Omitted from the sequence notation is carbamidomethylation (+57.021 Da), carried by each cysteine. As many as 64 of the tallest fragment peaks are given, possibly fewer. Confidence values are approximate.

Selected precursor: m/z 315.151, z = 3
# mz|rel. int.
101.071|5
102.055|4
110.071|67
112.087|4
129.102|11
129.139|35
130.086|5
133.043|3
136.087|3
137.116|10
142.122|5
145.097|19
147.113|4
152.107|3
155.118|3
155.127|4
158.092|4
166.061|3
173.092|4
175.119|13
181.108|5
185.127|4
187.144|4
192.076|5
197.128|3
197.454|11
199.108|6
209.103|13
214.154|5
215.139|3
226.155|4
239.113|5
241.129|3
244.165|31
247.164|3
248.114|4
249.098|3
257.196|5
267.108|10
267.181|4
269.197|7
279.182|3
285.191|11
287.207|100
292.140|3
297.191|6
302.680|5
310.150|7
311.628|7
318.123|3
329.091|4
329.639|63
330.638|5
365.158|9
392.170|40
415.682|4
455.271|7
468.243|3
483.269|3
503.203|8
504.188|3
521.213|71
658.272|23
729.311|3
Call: LTAHEGCR (almost certain, 99%)
Formula: C37H62N14O13S | Monoisotopic mass: 942.4341 Da | Explained intensity: 54% | Cleavages seen: 6 of 7 | Source protein: Lethal(2) giant larvae protein homolog 1 (LLGL1, Q15334) | Position in protein: 849-856 | Measured neutral mass: 942.431 Da | Order taken from the database: G6-C7
Identified fragments: y1 (175.119), y3 (392.170), y4 (521.213), y5 (658.272), y5++ (329.639), y6 (729.311), y6++ (365.158), y7++ (415.682), b2 (215.139), y1-NH3 (158.092), y2-NH3 (318.123), y4-H2O (503.203), y4-NH3 (504.188), b2-H2O (197.128), a2 (187.144), internal-TA-CO (145.097), internal-TA (173.092), internal-AH-CO (181.108), internal-AH (209.103), internal-HE-CO (239.113), internal-HE-H2O (249.098), internal-HE (267.108), internal-TAH-H2O (292.140), internal-TAH (310.150), immonium E (102.055), immonium H (110.071), immonium R-NH3 (112.087), immonium C(cam) (133.043)

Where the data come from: The biological material was derived from Homo sapiens. The proteins underwent trypsin digestion. Fragmentation technique: HCD.